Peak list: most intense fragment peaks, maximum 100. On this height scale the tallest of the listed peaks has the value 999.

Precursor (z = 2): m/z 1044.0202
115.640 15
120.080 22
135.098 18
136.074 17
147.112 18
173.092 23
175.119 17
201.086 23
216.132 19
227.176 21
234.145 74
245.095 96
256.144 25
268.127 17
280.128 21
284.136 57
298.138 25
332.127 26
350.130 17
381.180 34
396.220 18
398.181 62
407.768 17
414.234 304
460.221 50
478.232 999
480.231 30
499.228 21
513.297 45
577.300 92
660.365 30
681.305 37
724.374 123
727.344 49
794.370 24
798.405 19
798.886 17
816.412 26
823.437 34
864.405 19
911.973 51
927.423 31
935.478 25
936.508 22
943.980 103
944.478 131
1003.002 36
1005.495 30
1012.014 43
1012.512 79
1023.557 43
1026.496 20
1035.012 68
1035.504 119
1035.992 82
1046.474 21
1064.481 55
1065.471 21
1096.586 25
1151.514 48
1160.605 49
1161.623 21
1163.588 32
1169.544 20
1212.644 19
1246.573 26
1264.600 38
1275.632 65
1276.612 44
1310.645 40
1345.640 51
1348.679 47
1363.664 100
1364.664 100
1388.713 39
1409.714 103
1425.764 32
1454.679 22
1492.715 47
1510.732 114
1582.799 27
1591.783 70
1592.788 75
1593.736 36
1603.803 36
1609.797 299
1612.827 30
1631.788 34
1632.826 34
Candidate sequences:
* EAPWNTLDHSLVFVPM[+15.9949]SK (confidence 0.99)
Modifications: oxidation on M16
Molecular formula: C95H143N23O28S
Precursor mass error: +3.1 ppm
Matched intensity: 78%
Bond coverage: 15 of 17
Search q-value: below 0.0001
Precursor neutral mass: 2086.026 Da
What each peak is: [(478.232, "y4"), (414.234, "y4-CH4SO"), (1609.797, "b14"), (944.478, "y16++ 13C"), (724.374, "y6"), (1035.504, "precursor-NH3++"), (1510.732, "b13"), (943.980, "y16++"), (1364.664, "b12 13C"), (1363.664, "b12"), (245.095, "int(PM[+15.9949])"), (577.300, "y5"), (1012.512, "precursor-CH4SO++ 13C"), (1592.788, "b14-NH3"), (234.145, "y2"), (1591.783, "b14-H2O"), (1035.012, "precursor-H2O++"), (1275.632, "y11"), (398.181, "int(PWN)"), (1064.481, "b9"), (911.973, "y16-CH4SO++"), (1345.640, "b12-H2O"), (460.221, "y4-H2O"), (1160.605, "y10"), (727.344, "int(PWNTLD)"), (1151.514, "b10"), (1492.715, "b13-H2O"), (1023.557, "y9"), (1012.014, "precursor-CH4SO++"), (1388.713, "y12"), (1264.600, "b11"), (681.305, "b6-H2O"), (1603.803, "y14"), (823.437, "y7"), (381.180, "y3"), (1425.764, "y13-CH4SO"), (927.423, "b8"), (1246.573, "b11-H2O"), (332.127, "int(PM[+15.9949]S)"), (935.478, "y16-NH3++"), (298.138, "b3"), (794.370, "b7-H2O"), (201.086, "b2"), (173.092, "a2"), (936.508, "y8"), (120.080, "F immonium"), (280.128, "b3-H2O"), (499.228, "int(PWNT)"), (1046.474, "b9-H2O"), (216.132, "y2-H2O"), (147.112, "y1")]

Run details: Protease: trypsin. Tandem mass spectra were obtained on Orbitrap Exploris 480 by means of HCD fragmentation.